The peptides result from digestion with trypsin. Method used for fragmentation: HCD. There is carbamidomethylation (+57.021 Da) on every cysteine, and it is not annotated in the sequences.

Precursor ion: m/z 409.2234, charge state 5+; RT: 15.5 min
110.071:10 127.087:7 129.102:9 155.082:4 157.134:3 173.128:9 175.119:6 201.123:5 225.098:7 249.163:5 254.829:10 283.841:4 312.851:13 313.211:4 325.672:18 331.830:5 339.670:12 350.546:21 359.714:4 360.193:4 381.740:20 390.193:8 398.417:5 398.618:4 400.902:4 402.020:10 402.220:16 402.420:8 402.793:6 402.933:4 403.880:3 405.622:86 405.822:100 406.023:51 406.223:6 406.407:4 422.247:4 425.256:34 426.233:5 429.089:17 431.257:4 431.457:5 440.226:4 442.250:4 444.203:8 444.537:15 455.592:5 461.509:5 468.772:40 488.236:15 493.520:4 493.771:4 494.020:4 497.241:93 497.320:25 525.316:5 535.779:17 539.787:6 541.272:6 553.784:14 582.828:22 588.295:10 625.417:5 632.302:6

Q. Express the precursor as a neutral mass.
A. In daltons, 2041.081, from (m/z − 1.00728) × 5.

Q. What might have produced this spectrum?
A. AERPSHTVDISSHKPPKR, high, 99%

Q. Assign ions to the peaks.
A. 110.07 Imm-H, 173.13 int TV-CO, 175.12 y1, 201.12 int TV, 225.10 int SH, 249.16 y4++, 254.83 y6+++, 283.84 y7+++, 312.85 y8+++, 313.21 y5++, 331.83 b9+++, 339.67 b6++, 350.55 y9+++, 381.74 y6++, 390.19 b7++, 405.62 parent-H2O^5, 405.82 parent-NH3^5, 406.02 parent-NH3^5 iso1, 406.22 parent-NH3^5 iso2, 425.26 y7++, 440.23 int SSHK, 455.59 y12+++, 468.77 y8++, 488.24 b9-H2O++, 497.24 b9++, 497.32 y4, 525.32 y9++, 541.27 b5, 553.78 b10++, 582.83 y10++, 588.30 b11-H2O++, 625.42 y5, 632.30 b12-NH3++